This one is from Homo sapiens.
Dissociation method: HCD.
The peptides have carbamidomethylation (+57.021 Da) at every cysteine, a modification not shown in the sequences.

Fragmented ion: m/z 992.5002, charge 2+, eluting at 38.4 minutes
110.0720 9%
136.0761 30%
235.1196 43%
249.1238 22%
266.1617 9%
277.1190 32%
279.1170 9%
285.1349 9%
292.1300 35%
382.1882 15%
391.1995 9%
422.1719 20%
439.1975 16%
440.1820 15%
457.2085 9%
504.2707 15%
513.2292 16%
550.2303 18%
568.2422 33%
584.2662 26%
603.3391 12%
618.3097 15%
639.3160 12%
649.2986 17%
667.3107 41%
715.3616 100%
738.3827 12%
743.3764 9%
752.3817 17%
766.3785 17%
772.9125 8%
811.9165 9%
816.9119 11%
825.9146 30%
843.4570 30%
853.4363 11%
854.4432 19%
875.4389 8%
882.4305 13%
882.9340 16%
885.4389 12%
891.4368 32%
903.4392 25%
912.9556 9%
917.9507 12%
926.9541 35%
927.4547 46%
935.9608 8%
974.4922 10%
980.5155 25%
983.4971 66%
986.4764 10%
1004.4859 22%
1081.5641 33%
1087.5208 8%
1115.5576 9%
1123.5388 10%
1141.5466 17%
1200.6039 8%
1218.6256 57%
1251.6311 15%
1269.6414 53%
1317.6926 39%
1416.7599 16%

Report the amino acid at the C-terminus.
Leucine or isoleucine, i.e. L/I.

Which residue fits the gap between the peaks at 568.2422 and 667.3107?
The residue matching the gap of 99.0685 is valine (V), residue mass 99.0684.

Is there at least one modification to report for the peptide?
Negative.

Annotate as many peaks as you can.
y(6)	715.36
precursor-H2O^2	983.50
y(10)	1218.63
b(10)	1269.64
b(15)^2 iso1	927.45
internal PH	235.12
b(5)	667.31
y(11)	1317.69
b(15)^2	926.95
internal YQ	292.13
y(9)	1081.56
b(4)	568.24
b(14)^2	891.44
b(2)	277.12
immonium Y	136.08
y(7)	843.46
b(13)^2	825.91
internal PHFMA	584.27
y(8)	980.52
b(7)	903.44
a(2)	249.12
b(8)	1004.49
b(3)-H2O	422.17
y(14)^2	854.44
b(4)-H2O	550.23
b(5)-H2O	649.30
b(12)^2	752.38
b(9)	1141.55
b(6)	766.38
internal FYQ	439.20
y(12)	1416.76
internal PHFM	513.23
b(14)-H2O^2 iso1	882.93
y(5)	618.31
b(3)	440.18
internal PHF	382.19
internal HTHK	504.27
b(10)-H2O	1251.63
b(14)-H2O^2	882.43
b(15)-H2O^2	917.95
a(6)	738.38
a(5)	639.32
b(13)-H2O^2	816.91
b(8)-H2O	986.48
b(9)-H2O	1123.54
b(12)-H2O^2	743.38
internal HF	285.13
internal HK	266.16
immonium H	110.07
internal YQV	391.20
internal FM	279.12
a(7)	875.44
y(13)^2	772.91
y(10)-H2O	1200.60

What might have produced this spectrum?
EFYQVVHTHKPHFMAL, secure

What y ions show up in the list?
y5, y6, y7, y8, y9, y10, y11, y12, y13 and y14.